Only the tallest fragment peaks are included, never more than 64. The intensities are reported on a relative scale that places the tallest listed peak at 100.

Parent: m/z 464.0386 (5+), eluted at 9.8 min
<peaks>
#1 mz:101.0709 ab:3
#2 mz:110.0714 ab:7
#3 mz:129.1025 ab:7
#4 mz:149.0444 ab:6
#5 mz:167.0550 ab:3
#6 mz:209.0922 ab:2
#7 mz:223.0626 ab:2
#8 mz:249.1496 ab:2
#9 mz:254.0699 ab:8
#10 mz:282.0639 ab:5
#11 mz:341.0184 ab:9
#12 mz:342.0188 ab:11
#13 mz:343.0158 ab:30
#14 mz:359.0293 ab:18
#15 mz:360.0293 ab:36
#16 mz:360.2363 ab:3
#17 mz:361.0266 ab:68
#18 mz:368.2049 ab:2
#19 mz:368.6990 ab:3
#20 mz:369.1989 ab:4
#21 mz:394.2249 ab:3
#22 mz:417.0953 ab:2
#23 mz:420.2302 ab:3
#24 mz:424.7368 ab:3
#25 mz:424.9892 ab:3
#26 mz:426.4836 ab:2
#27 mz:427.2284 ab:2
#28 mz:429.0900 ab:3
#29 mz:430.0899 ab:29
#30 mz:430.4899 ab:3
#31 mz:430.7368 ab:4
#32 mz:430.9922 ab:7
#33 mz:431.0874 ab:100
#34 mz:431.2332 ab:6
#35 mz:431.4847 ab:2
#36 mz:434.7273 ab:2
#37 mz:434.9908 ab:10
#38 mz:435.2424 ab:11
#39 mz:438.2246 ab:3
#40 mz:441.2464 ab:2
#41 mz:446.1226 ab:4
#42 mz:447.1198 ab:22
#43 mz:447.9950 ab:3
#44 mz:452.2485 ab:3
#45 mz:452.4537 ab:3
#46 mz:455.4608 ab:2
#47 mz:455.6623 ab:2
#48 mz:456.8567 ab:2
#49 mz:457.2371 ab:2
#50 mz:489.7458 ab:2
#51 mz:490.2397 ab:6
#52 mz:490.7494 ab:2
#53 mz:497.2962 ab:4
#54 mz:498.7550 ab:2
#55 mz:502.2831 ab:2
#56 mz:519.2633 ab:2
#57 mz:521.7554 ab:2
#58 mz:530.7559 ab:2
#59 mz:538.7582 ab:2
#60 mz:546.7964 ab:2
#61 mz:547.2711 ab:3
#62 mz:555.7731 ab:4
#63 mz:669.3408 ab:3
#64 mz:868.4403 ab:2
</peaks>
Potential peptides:
  NKNQHQTKNLNQDQQHGRK	90%
Chemical formula: C93H154N38O32 | Matched intensity: 11% | Cleavages seen: 7 of 18 | Protein match: Semenogelin-1 (SEMG1, P04279) | Location: 264-282 | Precursor neutral mass: 2315.157 Da | Residues the ladder does not order: N1-K8, D13-Q15, G17-K19
Peaks accounted for: 360.2363 -> y3, 497.2962 -> y4, 249.1496 -> y4++, 868.4403 -> y7, 434.7273 -> y7++, 498.7550 -> y8++, 555.7731 -> y9++, 669.3408 -> y11++, 547.2711 -> b9++, 129.1025 -> y1-H2O, 368.6990 -> y6-NH3++, 489.7458 -> y8-H2O++, 490.2397 -> y8-NH3++, 538.7582 -> b9-NH3++, 101.0709 -> imm(Q), 110.0714 -> imm(H)

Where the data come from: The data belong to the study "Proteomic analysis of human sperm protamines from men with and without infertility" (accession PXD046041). The sample was prepared from Homo sapiens. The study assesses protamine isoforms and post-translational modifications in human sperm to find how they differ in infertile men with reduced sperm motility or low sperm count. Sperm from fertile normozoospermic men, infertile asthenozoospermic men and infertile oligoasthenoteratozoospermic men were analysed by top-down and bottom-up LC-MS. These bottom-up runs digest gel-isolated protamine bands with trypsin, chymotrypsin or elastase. Sample conditions: material: sperm; extract: acid-extracted protamines, gel bands of protamine 1 and 2. Protein digestion was performed with chymotrypsin. Recorded on Orbitrap Fusion Lumos.